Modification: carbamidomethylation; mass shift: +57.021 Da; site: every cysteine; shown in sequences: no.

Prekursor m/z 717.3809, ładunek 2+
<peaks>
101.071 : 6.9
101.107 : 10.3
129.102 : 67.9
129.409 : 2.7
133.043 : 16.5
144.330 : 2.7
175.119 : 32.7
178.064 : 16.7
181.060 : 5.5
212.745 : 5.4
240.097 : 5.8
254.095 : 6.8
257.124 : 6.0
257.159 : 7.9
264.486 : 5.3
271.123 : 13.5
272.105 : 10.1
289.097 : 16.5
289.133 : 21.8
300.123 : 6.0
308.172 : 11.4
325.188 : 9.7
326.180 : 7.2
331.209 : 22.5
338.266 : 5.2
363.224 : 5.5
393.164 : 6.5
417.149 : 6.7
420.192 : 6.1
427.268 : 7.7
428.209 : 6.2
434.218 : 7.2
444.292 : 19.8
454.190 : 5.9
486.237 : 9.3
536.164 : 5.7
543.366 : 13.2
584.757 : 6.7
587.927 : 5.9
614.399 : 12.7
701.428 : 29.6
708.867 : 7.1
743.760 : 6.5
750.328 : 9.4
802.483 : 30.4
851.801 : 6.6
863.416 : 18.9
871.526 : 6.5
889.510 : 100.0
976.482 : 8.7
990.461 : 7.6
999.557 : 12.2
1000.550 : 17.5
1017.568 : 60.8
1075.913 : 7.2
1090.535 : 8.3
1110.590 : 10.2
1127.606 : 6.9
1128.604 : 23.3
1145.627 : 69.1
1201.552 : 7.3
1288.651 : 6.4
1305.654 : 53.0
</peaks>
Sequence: KCQQSTSAVIGVR
Reliability: 0.99
Mods: only the fixed ones; Precursor mass error: +1.1 ppm; Matched intensity: 66%; Bond coverage: 11 of 12; Precursor neutral mass: 1432.747 Da
Fragment assignments:
101.07: immonium Q
101.11: a1
133.04: immonium C(cam)
175.12: y1
257.12: internal-QQ
257.16: y2-NH3
271.12: b2-H2O
272.11: b2-NH3
289.10: internal-CQ
289.13: b2
331.21: y3
427.27: y4-NH3
444.29: y4
543.37: y5
614.40: y6
701.43: y7
708.87: prec-NH3²⁺
802.48: y8
889.51: y9
990.46: b9
999.56: y10-H2O
1000.55: y10-NH3
1017.57: y10
1127.61: y11-H2O
1128.60: y11-NH3
1145.63: y11
1305.65: y12

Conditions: Resource study generating reference LC-MS/MS spectra for synthetic tryptic peptides covering nearly all canonical human gene products. Peptide pools are measured with different fragmentation schemes; there are no biological conditions. Sample details: run type: standard. How were the ions fragmented? By HCD. Origin: chemical peptide synthesis.